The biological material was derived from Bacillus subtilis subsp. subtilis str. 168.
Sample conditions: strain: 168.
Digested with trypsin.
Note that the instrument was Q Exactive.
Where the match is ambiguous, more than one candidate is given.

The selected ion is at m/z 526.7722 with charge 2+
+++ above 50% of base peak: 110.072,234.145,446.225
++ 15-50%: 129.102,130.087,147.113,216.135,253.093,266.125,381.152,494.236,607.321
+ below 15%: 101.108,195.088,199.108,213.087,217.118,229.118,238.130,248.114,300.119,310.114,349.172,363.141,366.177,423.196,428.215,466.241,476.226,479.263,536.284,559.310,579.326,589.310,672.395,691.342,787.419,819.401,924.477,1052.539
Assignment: AGHDIIPDSK
Assignment confidence: very strong
Other contenders: none in contention
Modifications: none | Calculated monoisotopic mass: 1051.5298 Da | Intensity explained: 98% | Bond coverage: 8 of 9 | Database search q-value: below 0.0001
Peak assignments:
| m/z | ion |
|---|---|
| 147.113 | y1 |
| 234.145 | y2 |
| 349.172 | y3 |
| 446.225 | y4 |
| 559.310 | y5 |
| 672.395 | y6 |
| 787.419 | y7 |
| 924.477 | y8 |
| 266.125 | b3 |
| 381.152 | b4 |
| 494.236 | b5 |
| 607.321 | b6 |
| 819.401 | b8 |
| 129.102 | y1-H2O |
| 130.087 | y1-NH3 |
| 216.135 | y2-H2O |
| 217.118 | y2-NH3 |
| 428.215 | y4-H2O |
| 248.114 | b3-H2O |
| 363.141 | b4-H2O |
| 476.226 | b5-H2O |
| 589.310 | b6-H2O |
| 238.130 | a3 |
| 466.241 | a5 |
| 579.326 | a6 |
| 1052.539 | precursor |
| 195.088 | int. GH |
| 213.087 | int. PD |
| 229.118 | int. DI |
| 253.093 | int. HD |
| 300.119 | int. PDS |
| 310.114 | int. GHD |
| 366.177 | int. HDI |
| 423.196 | int. GHDI |
| 479.263 | int. HDII |
| 101.108 | imm. K |
| 110.072 | imm. H |